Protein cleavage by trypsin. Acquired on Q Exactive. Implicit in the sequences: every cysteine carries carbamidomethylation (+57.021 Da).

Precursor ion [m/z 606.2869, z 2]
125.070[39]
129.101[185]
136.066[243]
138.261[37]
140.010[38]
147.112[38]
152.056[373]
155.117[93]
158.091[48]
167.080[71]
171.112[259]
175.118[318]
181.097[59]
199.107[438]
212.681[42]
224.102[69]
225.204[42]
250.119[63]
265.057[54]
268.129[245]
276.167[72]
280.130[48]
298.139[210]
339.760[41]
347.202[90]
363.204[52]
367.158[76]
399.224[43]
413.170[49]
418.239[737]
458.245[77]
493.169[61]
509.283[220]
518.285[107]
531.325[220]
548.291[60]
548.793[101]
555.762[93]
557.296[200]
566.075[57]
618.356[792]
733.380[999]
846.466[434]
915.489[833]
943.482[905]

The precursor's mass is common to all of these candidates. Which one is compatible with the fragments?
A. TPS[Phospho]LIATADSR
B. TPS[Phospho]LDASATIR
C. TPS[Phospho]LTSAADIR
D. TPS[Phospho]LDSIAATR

TPS[Phospho]LDSIAATR, choice D. For the b and y ions, the match counts are 5 for A, 6 for B, 5 for C and 10 for D.

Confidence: 99%
Ions assigned: 158.091 y1-NH3 | 171.112 a2 | 175.118 y1 | 181.097 b2-H2O | 199.107 b2 | 265.057 internal PS[Phospho] | 268.129 b3-H3PO4 | 276.167 y2 | 347.202 y3 | 418.239 y4 | 458.245 y9-H3PO4^2+ | 493.169 internal PS[Phospho]LD | 531.325 y5 | 555.762 y10^2+ | 557.296 parent-H3PO4^2+ | 618.356 y6 | 733.380 y7 | 846.466 y8 | 915.489 y9-H3PO4